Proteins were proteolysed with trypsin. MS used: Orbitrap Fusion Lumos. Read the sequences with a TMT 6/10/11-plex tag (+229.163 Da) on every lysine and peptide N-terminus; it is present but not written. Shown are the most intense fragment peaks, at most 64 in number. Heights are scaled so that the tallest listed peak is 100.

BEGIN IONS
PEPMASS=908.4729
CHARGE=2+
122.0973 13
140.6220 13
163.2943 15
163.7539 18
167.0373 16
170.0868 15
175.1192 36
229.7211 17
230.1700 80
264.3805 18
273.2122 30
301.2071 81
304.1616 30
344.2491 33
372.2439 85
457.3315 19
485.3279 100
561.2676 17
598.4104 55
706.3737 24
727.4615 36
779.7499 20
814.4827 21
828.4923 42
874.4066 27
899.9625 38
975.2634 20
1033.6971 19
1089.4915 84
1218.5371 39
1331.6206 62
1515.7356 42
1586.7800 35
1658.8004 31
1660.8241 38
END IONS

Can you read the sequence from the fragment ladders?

For the precursor at m/z 908.4729 in charge state 2+, the neutral mass is 1814.931 Da.

From the C-terminus, the y series, with water plus one proton (19.018) as its origin:
y1 175.1192: +156.1014 = R
y2 304.1616: +129.0424 = E
y4 561.2676: +257.1060 = a gap that may be A + W, or E + Q (this step gives no order)
y 874.4066: +313.1390 = unidentified residues
y 1089.4915: +215.0849 = a gap that may be N + T, or Q + S (this step gives no order)
y 1218.5371: +129.0456 = E
y 1331.6206: +113.0835 = L/I
y 1515.7356: +184.1150 = a gap that may be A + L/I (this step gives no order)
Subtract the last y ion from the whole peptide (MH+): 300.20 = A with the terminal +229.16

b series, read from the N-terminus, starting from a proton (1.007):
b1 301.2071: +300.1998 = A with the terminal +229.16
b2 372.2439: +71.0368 = A
b3 485.3279: +113.0840 = L/I
b4 598.4104: +113.0825 = L/I
b5 727.4615: +129.0511 = E
b6 814.4827: +87.0212 = S

Given the precursor mass, the b ion at 814.4827 and the y ion at 874.4066 break bonds that are 128.06 apart: Q

These steps get as far as AALLESQ(313.1390 Da)(257.1060 Da)ER, leaving the gaps open. L stands for leucine or isoleucine, which have the same mass.

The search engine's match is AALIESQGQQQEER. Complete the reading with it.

The gap of 313.1390 is GQQ, calculated 313.139.
The gap of 257.1060 is QE, calculated 257.101.
Total: 1814.933 Da calculated, 1814.931 Da from the precursor.

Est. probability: 0.99
Fragment annotation: y1 at 175.12; y2 at 304.16; y4 at 561.27; y7 at 874.41; y9 at 1089.49; y10 at 1218.54; y11 at 1331.62; y13 at 1515.74; b1 at 301.21; b2 at 372.24; b3 at 485.33; b4 at 598.41; b5 at 727.46; b6 at 814.48; a1 at 273.21; a2 at 344.25; a3 at 457.33; p-NH3 2+ at 899.96; cleaved tag at 230.17